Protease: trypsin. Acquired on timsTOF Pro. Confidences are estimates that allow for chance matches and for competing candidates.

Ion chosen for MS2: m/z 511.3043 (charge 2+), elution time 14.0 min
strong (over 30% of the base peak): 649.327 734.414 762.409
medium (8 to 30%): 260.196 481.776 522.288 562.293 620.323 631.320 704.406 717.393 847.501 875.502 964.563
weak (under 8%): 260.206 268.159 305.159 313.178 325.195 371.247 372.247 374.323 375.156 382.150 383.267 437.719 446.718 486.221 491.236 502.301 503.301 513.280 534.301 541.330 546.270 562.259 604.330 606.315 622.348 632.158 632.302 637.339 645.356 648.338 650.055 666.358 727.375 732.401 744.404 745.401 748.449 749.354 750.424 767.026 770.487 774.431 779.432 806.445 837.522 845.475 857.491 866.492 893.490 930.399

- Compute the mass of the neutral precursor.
  First m/z − 1.00728, then × 2: 1020.594 Da.

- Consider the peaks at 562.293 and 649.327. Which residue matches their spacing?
  Gap 87.034: serine (S), residue mass 87.032.

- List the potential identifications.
  RLEYSLIK
Certainty: fairly high, 85%
Lower-ranked matches: other [very low, 15%]

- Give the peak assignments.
  260.196 [y2]; 502.301 [precursor-H2O++]; 534.301 [a4]; 562.293 [b4]; 631.320 [b5-H2O]; 632.302 [b5-NH3]; 649.327 [b5]; 734.414 [y6-H2O]; 744.404 [b6-H2O]; 762.409 [b6]; 847.501 [a7]; 857.491 [b7-H2O]; 875.502 [b7]

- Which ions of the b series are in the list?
  b4, b5, b6 and b7.

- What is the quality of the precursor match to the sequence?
  A theoretical m/z of 511.3057 puts the error at -2.7 ppm.

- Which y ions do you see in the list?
  y2.

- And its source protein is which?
  Methionine synthase (Amuc_1961, B2UNQ8), residues 697 to 704.